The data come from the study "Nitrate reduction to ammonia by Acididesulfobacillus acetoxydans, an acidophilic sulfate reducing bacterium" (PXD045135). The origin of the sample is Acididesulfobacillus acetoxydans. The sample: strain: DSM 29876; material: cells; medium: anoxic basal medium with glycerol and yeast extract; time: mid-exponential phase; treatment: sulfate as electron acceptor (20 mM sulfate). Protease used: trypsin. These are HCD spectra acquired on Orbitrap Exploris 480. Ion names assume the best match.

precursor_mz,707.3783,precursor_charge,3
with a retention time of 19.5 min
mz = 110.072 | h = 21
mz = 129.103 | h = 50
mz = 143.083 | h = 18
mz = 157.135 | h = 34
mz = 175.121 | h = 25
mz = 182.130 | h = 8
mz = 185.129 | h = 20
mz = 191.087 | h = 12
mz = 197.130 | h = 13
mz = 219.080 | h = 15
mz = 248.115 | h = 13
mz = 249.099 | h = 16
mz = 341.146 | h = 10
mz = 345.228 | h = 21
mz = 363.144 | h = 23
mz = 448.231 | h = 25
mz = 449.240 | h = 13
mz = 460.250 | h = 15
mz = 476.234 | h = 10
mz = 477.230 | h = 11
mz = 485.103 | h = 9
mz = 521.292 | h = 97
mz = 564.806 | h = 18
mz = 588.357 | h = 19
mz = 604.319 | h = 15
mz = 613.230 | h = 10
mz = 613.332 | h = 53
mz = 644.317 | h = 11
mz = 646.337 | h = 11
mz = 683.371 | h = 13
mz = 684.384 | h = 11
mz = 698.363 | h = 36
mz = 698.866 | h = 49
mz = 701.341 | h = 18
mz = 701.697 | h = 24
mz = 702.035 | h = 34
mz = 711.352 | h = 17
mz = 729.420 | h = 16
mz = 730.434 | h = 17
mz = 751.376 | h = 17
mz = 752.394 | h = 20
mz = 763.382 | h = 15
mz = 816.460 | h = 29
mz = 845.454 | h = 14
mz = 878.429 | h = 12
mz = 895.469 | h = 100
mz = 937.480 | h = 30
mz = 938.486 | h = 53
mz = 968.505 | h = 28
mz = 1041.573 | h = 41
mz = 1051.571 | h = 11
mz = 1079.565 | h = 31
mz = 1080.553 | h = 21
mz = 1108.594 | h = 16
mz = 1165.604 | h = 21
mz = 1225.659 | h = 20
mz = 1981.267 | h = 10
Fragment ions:
y1 175.121
y3 345.228
y4 460.250
y5 588.357
y7 816.460
y9 1041.573
y9 2+ 521.292
y10 2+ 564.806
y11 1225.659
y11 2+ 613.332
y17 2+ 968.505
b2 185.129
b8 895.469
b8 2+ 448.231
b10 1079.565
y11-H2O 2+ 604.319
y15-H2O 2+ 845.454
b8-NH3 878.429
b12-NH3 2+ 644.317
b13-H2O 2+ 701.341
a2 157.135
precursor-NH3 3+ 701.697
PQD internal 341.146
precursor-NH3 3+ isotope 702.035
Peptide candidates:
#1 ALLDRNPDPSPQDIKDGIR (confidence 99%)
Elemental formula: C90H150N28O31
Precursor error: +5.1 ppm
Cleavages seen: 9 of 18
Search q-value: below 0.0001
Protein match: Aldehyde oxidase and xanthine dehydrogenase, a/b hammerhead domain protein (DEACI_0286, A0A8S0WR06)
Location: 106-124
Protein's organism: Acididesulfobacillus acetoxydans
Residues whose order the peaks leave open: A1-L2, L3-D8, P11-Q12, D13-I14, G17-I18